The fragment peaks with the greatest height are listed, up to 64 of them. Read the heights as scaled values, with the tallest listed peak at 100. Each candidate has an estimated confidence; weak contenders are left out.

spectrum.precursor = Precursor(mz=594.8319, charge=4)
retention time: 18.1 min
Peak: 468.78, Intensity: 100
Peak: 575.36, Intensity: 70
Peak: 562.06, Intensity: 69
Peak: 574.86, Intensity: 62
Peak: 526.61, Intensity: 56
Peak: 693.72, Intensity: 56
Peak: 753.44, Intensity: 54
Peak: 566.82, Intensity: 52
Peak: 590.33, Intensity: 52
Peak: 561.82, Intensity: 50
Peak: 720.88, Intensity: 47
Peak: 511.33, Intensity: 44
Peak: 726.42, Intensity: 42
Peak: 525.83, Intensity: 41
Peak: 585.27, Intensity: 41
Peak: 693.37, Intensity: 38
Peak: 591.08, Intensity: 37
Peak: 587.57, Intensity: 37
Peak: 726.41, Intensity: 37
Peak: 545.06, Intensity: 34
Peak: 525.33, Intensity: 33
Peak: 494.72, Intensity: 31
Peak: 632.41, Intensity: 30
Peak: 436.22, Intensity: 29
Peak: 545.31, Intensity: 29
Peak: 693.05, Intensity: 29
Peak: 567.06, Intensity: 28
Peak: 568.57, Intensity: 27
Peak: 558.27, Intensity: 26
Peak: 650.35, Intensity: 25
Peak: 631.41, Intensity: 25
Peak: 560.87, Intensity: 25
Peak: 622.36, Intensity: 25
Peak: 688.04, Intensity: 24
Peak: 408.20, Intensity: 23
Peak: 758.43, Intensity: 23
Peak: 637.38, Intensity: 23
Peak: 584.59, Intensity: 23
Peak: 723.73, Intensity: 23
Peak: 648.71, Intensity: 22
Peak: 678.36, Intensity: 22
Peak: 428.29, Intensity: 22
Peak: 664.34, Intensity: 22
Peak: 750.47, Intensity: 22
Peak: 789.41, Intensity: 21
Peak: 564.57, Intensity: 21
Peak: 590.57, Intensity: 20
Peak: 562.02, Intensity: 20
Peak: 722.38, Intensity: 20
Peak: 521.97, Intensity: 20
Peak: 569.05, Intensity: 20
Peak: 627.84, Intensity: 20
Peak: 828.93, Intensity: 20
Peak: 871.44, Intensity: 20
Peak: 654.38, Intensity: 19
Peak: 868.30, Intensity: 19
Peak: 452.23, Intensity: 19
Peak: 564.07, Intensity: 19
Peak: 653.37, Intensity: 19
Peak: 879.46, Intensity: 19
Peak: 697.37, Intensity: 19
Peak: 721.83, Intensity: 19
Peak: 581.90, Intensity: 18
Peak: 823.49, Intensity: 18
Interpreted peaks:
mz,ion
468.78,b9++
575.36,b11++ isotope
574.86,b11++
526.61,y14+++
753.44,b14++
590.33,parent-H2O++++
720.88,y13++
525.83,b10++ isotope
585.27,y5
525.33,b10++
436.22,y8++
693.05,y19+++
558.27,y10++
650.35,y18+++
631.41,b12++
428.29,b4
664.34,y12++
789.41,y14++
590.57,parent-NH3++++
871.44,y8
823.49,b16-H2O++
Proposed sequence: LSVKAKTAHIVLEDGTKMKGYS - very likely, 90%
PTMs: none; Molecular formula: C105H178N28O32S; Intensity explained: 40%; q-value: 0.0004; Protein: Carbamoyl-phosphate synthase [ammonia], mitochondrial (Cps1, Q8C196); Residues: 39-60; Organism: Mus musculus; Precursor neutral mass: 2375.298 Da

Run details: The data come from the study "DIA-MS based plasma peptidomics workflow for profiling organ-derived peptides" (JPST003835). The sample was sourced from Mus musculus. Sample details: material: liver; extract: endogenous peptide extract. Keep in mind that nobody digested this sample with a protease before measuring it. Instrument: timsTOF HT.